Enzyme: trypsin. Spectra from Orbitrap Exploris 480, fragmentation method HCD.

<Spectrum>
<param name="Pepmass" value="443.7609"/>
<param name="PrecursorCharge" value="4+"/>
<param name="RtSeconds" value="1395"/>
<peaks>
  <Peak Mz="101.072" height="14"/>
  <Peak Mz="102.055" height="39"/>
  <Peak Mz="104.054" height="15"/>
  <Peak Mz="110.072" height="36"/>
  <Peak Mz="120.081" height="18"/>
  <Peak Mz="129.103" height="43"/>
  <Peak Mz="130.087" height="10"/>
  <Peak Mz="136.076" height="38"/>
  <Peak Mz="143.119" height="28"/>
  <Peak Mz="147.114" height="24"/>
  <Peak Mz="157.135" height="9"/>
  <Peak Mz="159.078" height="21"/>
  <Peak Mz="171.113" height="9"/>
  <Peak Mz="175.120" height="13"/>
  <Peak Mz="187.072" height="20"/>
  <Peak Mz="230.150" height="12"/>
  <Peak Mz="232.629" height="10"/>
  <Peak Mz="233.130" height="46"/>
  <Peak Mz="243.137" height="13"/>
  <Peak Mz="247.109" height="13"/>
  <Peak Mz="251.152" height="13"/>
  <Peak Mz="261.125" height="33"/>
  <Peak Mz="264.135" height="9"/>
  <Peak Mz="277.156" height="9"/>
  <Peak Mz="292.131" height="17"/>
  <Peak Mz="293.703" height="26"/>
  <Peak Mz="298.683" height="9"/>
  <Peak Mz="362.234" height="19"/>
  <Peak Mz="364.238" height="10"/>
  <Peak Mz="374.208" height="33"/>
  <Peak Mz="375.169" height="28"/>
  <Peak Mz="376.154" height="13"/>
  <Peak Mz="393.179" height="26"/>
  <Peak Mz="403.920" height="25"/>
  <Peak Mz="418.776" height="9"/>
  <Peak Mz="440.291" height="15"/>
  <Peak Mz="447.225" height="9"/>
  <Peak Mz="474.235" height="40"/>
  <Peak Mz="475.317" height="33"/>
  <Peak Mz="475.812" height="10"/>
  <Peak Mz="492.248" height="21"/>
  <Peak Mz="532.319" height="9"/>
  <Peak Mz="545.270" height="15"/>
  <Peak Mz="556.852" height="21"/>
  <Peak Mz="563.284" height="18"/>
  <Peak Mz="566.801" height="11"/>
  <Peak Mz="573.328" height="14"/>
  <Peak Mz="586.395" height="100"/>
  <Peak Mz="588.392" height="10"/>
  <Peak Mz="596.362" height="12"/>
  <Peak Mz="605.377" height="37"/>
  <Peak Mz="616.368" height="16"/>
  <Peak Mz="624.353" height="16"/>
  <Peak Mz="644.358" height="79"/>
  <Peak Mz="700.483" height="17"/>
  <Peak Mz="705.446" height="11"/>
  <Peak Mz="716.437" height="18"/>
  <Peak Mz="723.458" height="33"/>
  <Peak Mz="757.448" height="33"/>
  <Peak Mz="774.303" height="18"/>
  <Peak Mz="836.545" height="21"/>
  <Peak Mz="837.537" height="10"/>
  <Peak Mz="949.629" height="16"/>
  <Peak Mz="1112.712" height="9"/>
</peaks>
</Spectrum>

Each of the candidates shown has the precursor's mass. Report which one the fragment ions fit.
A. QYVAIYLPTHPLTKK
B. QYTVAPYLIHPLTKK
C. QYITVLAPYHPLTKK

B (QYTVAPYLIHPLTKK). b and y ions matched in the spectrum: 6 for A, 16 for B and 6 for C.

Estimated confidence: secure, 99%
Fragment assignments:
  147.114 y1 +K
  586.395 y5
  293.703 y5²⁺
  723.458 y6 +H
  362.234 y6²⁺
  836.545 y7 +I
  418.776 y7²⁺
  949.629 y8 +L
  475.317 y8²⁺
  556.852 y9²⁺ +Y
  605.377 y10²⁺ +P
  403.920 y10³⁺
  292.131 b2 +QY
  393.179 b3 +T
  492.248 b4 +V
  563.284 b5 +A
  129.103 y1-H2O
  130.087 y1-NH3
  705.446 y6-H2O
  596.362 y10-H2O²⁺
  375.169 b3-H2O
  376.154 b3-NH3
  474.235 b4-H2O
  545.270 b5-H2O
  101.072 a1
  264.135 a2
  143.119 int. VA-CO
  171.113 int. VA
  230.150 int. TK
  233.130 int. PY-CO
  251.152 int. IH
  261.125 int. PY
  277.156 int. YL
  364.238 int. LIH
  374.208 int. PYL
  440.291 int. PLTK
  624.353 int. PYLIH
  110.072 immonium H
  136.076 immonium Y